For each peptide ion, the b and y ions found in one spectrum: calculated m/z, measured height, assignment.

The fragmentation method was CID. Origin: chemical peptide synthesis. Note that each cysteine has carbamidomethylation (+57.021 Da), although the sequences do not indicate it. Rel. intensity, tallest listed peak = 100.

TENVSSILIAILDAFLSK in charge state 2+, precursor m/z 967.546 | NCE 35
345.140	6	b3
347.229	8	y3
444.209	12	b4
489.287	3	y9^2
494.297	26	y4
531.241	9	b5
565.334	27	y5
602.371	6	y11^2
618.273	10	b6
680.361	100	y6
702.429	7	y13^2
731.357	14	b7
793.445	55	y7
795.479	17	y15^2
844.441	42	b8
852.501	18	y16^2
906.529	93	y8
977.567	67	y9
1028.562	37	b10
1090.651	53	y10
1141.646	46	b11
1203.735	60	y11
1254.730	34	b12
1316.819	12	y12
1369.757	8	b13
1403.851	15	y13
1440.794	20	b14
1490.883	19	y14
1587.863	15	b15
1589.951	4	y15
1703.994	4	y16
1787.979	7	b17

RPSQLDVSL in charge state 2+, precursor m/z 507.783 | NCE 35
219.134	51	y2
235.130	1	b4^2
254.161	7	b2
291.672	1	b5^2
318.202	6	y3
341.193	1	b3
349.185	3	b6^2
398.719	24	b7^2
433.229	33	y4
442.235	94	b8^2
469.252	4	b4
546.313	3	y5
582.336	9	b5
674.372	1	y6
697.363	18	b6
761.404	3	y7
796.431	100	b7
858.457	1	y8
883.463	28	b8

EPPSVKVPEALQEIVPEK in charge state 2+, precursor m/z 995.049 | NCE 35
324.155	1	b3
373.208	35	y3
411.187	1	b4
472.277	10	y4
482.261	1	b9^2
510.256	3	b5
574.322	1	b11^2
578.316	1	y10^2
585.361	3	y5
626.843	1	y11^2
638.351	3	b6
676.377	1	y12^2
714.403	2	y6
737.419	14	b7
740.424	4	y13^2
759.414	2	b14^2
789.959	2	y14^2
808.948	4	b15^2
833.475	2	y15^2
834.472	2	b8
842.462	4	y7
857.475	2	b16^2
882.001	36	y16^2
921.996	6	b17^2
955.546	6	y8
963.515	11	b9
1026.583	6	y9
1034.552	1	b10
1147.636	1	b11
1155.626	2	y10
1252.678	100	y11
1275.694	1	b12
1351.747	25	y12
1404.737	1	b13
1479.842	15	y13
1517.821	4	b14
1578.910	1	y14
1616.889	20	b15
1665.942	6	y15
1713.942	1	b16
1762.995	2	y16
1842.985	1	b17

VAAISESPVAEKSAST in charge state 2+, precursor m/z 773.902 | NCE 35
242.150	10	b3
278.135	1	y3
355.234	15	b4
365.167	2	y4
442.266	7	b5
445.235	1	y9^2
493.262	29	y5
553.272	13	y11^2
571.309	20	b6
591.822	2	b12^2
596.788	17	y12^2
622.304	32	y6
635.338	17	b13^2
653.330	20	y13^2
658.341	38	b7
670.856	68	b14^2
688.849	29	y14^2
693.341	51	y7
714.372	73	b15^2
724.367	7	y15^2
792.410	3	y8
854.462	29	b9
889.463	100	y9
925.499	12	b10
976.495	71	y10
1054.542	20	b11
1105.537	27	y11
1182.636	11	b12
1192.569	78	y12
1269.668	7	b13
1305.653	6	y13
1340.706	45	b14
1376.690	3	y14
1427.738	1	b15
1447.728	1	y15

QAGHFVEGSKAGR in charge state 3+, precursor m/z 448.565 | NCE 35
152.092	1	y3^2
175.119	4	y1
200.103	5	b2
216.140	3	y4^2
232.140	4	y2
257.124	2	b3
259.656	4	y5^2
271.130	2	b5^2
288.167	100	y6^2
303.178	19	y3
352.688	11	y7^2
385.185	4	b7^2
394.183	4	b4
402.222	15	y8^2
413.696	7	b8^2
431.272	24	y4
457.212	1	b9^2
475.756	41	y9^2
518.305	4	y5
521.259	6	b10^2
544.286	10	y10^2
556.778	3	b11^2
572.797	46	y11^2
575.326	12	y6
585.289	11	b12^2
608.315	11	y12^2
704.369	8	y7
769.363	4	b7
803.437	1	y8
826.384	1	b8
950.505	1	y9

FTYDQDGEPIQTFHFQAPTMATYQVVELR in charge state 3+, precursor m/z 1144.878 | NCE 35
372.224	1	y6^2
412.187	2	b3
417.246	8	y3
504.280	1	y8^2
516.314	12	y4
527.214	12	b4
605.318	4	y10^2
615.382	11	y5
655.272	10	b5
704.369	22	y12^2
743.441	13	y6
770.299	20	b6
827.321	5	b7
840.370	2	b14^2
877.451	5	y15^2
906.504	23	y7
913.905	6	b15^2
945.980	30	y16^2
956.363	41	b8
977.934	7	b16^2
1007.552	35	y8
1019.514	28	y17^2
1053.416	9	b9
1061.979	7	b18^2
1078.589	39	y9
1112.503	13	b19^2
1134.068	8	y19^2
1166.500	13	b10
1178.023	2	b20^2
1190.609	3	y20^2
1209.630	14	y10
1294.559	19	b11
1303.657	5	y22^2
1310.677	9	y11
1345.597	5	b23^2
1395.606	5	b12
1407.730	100	y12
1409.626	42	b24^2
1453.711	25	y25^2
1459.161	2	b25^2
1478.767	36	y13
1508.695	7	b26^2
1542.675	4	b13
1573.216	2	b27^2
1606.826	9	y14
1629.758	4	b28^2
1679.734	3	b14
1753.894	7	y15
1826.802	1	b15
1890.953	3	y16
1954.861	4	b16